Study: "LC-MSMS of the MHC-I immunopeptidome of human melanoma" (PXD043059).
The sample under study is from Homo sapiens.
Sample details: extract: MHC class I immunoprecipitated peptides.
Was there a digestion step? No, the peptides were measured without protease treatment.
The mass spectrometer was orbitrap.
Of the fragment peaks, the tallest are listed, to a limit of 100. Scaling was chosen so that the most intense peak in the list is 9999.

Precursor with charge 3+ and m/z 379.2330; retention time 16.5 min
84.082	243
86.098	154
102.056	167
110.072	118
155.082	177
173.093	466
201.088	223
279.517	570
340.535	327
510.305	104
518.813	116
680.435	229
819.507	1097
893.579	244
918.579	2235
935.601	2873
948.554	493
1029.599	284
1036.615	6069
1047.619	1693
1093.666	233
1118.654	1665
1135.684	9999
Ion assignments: 1135.684 [parent], 935.601 [y7], 918.579 [y7-17], 1047.619 [y8-17], 819.507 [y6-17], 279.517 [y6^3], 173.093 [a2], 680.435 [y5], 201.088 [b2], 102.056 [imm E], 86.098 [imm L/I], 110.072 [imm H]
Rank 1: AEVRHLRRV, probability 90%
PTMs: none
Calculated monoisotopic mass: 1134.6734 Da
Explained intensity: 67%
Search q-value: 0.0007
Protein match: Polycomb group RING finger protein 1 (PCGF1, Q9BSM1)
Species: Homo sapiens